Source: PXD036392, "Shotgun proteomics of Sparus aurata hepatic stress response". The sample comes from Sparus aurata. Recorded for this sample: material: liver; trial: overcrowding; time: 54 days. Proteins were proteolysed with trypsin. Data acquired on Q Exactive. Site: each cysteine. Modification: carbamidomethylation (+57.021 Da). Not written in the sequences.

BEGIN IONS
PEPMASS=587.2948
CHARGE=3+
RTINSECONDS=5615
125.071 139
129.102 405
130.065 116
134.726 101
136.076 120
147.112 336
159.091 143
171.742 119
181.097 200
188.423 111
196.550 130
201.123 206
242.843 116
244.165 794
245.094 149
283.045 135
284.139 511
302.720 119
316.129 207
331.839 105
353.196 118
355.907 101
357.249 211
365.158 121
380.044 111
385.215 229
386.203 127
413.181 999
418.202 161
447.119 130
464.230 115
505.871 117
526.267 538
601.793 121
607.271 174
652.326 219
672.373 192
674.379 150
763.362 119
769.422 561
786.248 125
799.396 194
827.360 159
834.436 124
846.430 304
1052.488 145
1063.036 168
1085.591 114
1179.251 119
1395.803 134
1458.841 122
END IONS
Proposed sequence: M[Oxidation]PLKDDFQPWEIPK [strong, 90%]
Mods: oxidation on M1 | Monoisotopic mass: 1758.8651 Da | Organism: Sparus aurata
Peaks accounted for: 129.102 is y1-18, 147.112 is y1, 159.091 is immonium W, 181.097 is b2-64, 244.165 is y2, 245.094 is b2, 357.249 is y3, 385.215 is y6^2+, 413.181 is int. PWE, 526.267 is int. PWEI, 652.326 is b6-64, 672.373 is y5, 769.422 is y6, 799.396 is b7-64